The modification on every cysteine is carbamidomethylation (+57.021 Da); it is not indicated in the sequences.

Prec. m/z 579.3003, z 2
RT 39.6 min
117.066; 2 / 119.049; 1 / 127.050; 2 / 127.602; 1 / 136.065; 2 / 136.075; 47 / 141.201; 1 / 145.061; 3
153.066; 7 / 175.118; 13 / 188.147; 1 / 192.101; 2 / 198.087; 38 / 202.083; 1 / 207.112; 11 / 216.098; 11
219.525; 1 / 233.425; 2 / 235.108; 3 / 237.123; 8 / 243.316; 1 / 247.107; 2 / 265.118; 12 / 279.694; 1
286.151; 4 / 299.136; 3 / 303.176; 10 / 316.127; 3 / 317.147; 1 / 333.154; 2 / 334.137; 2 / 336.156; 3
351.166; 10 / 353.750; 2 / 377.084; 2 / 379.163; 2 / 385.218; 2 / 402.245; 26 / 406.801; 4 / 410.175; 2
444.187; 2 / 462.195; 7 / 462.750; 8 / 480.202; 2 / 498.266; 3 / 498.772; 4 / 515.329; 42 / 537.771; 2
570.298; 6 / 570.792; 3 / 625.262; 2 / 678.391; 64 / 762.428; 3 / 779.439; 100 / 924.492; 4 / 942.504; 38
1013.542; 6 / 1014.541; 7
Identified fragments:
  117.07 a2
  127.05 b2-H2O
  136.08 Imm-Y
  145.06 b2
  175.12 y1
  198.09 b3-H2O
  207.11 int(AY-CO)
  216.10 b3
  235.11 int(AY)
  237.12 int(YT-CO)
  247.11 int(YT-H2O)
  265.12 int(YT)
  286.15 y2-NH3
  303.18 y2
  336.16 int(AYT)
  351.17 a4
  379.16 b4
  385.22 y3-NH3
  402.25 y3
  462.20 b5-H2O
  462.75 y7-H2O 2+
  498.27 y8-H2O 2+
  498.77 y8-H2O 2+ isotope
  515.33 y4
  570.30 prec-H2O 2+
  570.79 prec-NH3 2+
  625.26 b6-H2O
  678.39 y5
  779.44 y6
  924.49 y7-H2O
  942.50 y7
  1013.54 y8
  1014.54 y8 isotope
Leading candidate: GSAYTYIVQR
Probability: 99%
Close rivals: n/a
PTMs: none
Precursor mass error: -1.4 ppm
Intensity explained: 91%
Organism: Homo sapiens
Measured neutral mass: 1156.586 Da

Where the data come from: Sample: Homo sapiens. Ions fragmented via HCD.